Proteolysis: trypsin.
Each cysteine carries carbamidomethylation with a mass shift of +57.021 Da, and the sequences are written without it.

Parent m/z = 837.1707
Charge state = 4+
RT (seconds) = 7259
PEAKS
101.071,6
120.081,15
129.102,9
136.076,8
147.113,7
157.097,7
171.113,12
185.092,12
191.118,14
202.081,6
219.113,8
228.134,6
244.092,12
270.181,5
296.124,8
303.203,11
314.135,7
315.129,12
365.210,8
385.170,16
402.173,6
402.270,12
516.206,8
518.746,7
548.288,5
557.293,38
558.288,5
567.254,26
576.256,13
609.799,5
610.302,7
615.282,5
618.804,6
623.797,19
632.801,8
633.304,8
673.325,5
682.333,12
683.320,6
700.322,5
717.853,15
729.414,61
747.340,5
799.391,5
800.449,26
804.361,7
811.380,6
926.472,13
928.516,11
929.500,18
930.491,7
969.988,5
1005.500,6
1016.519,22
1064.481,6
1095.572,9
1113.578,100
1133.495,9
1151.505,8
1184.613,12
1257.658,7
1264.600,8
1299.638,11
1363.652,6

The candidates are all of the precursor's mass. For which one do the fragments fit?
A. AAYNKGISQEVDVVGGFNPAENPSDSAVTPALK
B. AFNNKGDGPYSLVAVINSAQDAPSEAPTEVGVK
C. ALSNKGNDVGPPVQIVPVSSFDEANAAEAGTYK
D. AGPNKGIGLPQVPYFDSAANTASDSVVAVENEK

The answer is B. Per candidate, the matched b and y ions number 2 for A, 23 for B, 1 for C and 1 for D.

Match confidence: 99%
Fragment annotation:
147.113 → y1
303.203 → y3
402.270 → y4
729.414 → y7
365.210 → y7^2+
800.449 → y8
929.500 → y9
1016.519 → y10
1113.578 → y11
557.293 → y11^2+
1184.613 → y12
1299.638 → y13
219.113 → b2
747.340 → b7
804.361 → b8
1064.481 → b10
1151.505 → b11
576.256 → b11^2+
1264.600 → b12
632.801 → b12^2+
1363.652 → b13
682.333 → b13^2+
717.853 → b14^2+
129.102 → y1-H2O
1095.572 → y11-H2O
548.288 → y11-H2O^2+
615.282 → b6-NH3
1133.495 → b11-H2O
567.254 → b11-H2O^2+
623.797 → b12-H2O^2+
673.325 → b13-H2O^2+
191.118 → a2
157.097 → internal VG
171.113 → internal VA
185.092 → internal PS
202.081 → internal NS
228.134 → internal IN
244.092 → internal QD
270.181 → internal VAV
296.124 → internal PSE-H2O
314.135 → internal PSE
315.129 → internal AQD
385.170 → internal APSE
101.071 → immonium Q
120.081 → immonium F
136.076 → immonium Y
633.304 → b12^2+ M+1